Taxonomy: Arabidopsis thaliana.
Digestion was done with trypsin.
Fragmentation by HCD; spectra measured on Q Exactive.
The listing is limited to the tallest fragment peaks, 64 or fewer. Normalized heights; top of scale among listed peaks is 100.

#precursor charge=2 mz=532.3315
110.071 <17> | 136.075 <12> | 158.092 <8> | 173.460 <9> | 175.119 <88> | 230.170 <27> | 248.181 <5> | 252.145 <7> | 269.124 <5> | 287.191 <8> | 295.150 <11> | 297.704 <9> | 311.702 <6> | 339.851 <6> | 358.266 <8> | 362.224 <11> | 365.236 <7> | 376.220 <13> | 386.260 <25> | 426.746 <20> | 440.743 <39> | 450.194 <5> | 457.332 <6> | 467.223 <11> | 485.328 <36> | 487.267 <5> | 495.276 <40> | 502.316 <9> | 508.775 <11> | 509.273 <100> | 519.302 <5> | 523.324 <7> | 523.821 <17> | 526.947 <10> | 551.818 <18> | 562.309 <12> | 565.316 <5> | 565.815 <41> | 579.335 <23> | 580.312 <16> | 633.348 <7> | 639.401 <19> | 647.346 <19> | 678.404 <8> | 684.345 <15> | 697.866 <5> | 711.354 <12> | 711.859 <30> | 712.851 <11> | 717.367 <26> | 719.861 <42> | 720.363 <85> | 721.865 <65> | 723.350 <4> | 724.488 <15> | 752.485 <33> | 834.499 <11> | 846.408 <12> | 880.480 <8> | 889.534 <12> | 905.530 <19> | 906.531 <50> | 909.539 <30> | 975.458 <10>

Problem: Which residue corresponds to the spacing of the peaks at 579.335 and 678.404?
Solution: The gap amounts to 99.069; the matching residue is valine (V) at residue mass 99.068.

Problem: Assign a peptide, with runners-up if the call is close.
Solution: [+229.1629]-GVVPGLHR
Reliability: near certain, 99%
Close rivals: none

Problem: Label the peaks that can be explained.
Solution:
* 110.071 = Imm-H
* 158.092 = y1-NH3
* 175.119 = y1
* 230.170 = tag ion
* 287.191 = b1
* 295.150 = y2-NH3
* 358.266 = a2
* 386.260 = b2
* 457.332 = a3
* 485.328 = b3
* 523.324 = precursor-H2O++
* 523.821 = precursor-NH3++
* 562.309 = y5-NH3
* 579.335 = y5
* 639.401 = b5
* 678.404 = y6
* 724.488 = a6
* 752.485 = b6